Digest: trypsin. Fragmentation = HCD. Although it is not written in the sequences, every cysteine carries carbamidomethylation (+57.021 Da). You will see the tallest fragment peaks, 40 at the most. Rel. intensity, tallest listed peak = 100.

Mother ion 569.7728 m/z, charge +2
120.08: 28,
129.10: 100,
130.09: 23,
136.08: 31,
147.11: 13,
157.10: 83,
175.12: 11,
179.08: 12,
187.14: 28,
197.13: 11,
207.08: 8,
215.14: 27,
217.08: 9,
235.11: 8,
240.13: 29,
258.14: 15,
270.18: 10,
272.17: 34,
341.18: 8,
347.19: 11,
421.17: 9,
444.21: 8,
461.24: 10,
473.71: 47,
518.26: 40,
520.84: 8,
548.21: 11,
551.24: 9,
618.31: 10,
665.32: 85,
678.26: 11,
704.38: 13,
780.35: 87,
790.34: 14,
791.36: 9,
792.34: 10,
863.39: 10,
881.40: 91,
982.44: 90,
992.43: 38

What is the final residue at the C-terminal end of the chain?
K, lysine.

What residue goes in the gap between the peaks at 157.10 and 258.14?
Difference 101.04, in line with threonine (T) (residue mass 101.05).

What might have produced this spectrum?
(+43.01)-LTTDFGNAEK, probability 99%

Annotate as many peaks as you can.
[(120.08, "immonium F"), (129.10, "a1"), (130.09, "y1-NH3"), (147.11, "y1"), (157.10, "b1"), (217.08, "int(TD)"), (240.13, "b2-H2O"), (258.14, "b2"), (341.18, "b3-H2O"), (347.19, "y3"), (421.17, "int(TDFG)"), (444.21, "y4-NH3"), (461.24, "y4"), (518.26, "y5"), (665.32, "y6"), (780.35, "y7"), (863.39, "b8"), (881.40, "y8"), (982.44, "y9"), (992.43, "b9")]

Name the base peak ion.
The peak at m/z 129.10 is a1: the first residue (L), charge 1+, minus CO.

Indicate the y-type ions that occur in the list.
y1, y3, y4, y5, y6, y7, y8 and y9.